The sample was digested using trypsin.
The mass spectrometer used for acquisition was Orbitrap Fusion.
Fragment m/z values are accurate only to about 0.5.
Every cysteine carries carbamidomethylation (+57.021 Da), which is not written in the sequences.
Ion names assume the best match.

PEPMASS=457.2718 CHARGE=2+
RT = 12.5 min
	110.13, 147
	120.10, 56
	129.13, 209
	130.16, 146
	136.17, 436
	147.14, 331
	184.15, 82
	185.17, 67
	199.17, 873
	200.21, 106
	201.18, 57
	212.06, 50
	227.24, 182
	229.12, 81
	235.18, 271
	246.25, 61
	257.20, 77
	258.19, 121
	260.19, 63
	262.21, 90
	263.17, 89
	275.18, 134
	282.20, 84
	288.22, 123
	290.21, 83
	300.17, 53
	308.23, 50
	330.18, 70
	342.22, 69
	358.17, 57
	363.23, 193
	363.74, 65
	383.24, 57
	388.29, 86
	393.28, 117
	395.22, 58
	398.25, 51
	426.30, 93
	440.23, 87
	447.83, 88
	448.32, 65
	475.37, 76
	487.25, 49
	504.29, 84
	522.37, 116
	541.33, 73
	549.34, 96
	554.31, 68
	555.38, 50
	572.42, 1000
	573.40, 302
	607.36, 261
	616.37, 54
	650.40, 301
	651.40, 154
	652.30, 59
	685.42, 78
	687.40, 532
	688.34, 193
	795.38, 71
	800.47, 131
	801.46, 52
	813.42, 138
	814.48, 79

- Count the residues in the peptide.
  8 residues.

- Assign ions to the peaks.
  572.42 -> y5, 199.17 -> a2, 687.40 -> y6, 147.14 -> y1, 573.40 -> y5 M+1, 129.13 -> y1-H2O, 688.34 -> y6 M+1, 227.24 -> b2, 275.18 -> y2, 800.47 -> y7, 258.19 -> y2-NH3, 388.29 -> y3, 257.20 -> y2-H2O, 475.37 -> y4, 342.22 -> b3, 554.31 -> y5-H2O, 448.32 -> prec-H2O^2+, 801.46 -> y7 M+1

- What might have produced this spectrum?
  LIDPSLQK (near certain)

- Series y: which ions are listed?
  y1, y2, y3, y4, y5, y6 and y7.

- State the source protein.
  Phosphate uptake regulator, PhoU (Nmar_0484, A9A194), residues 4 to 11.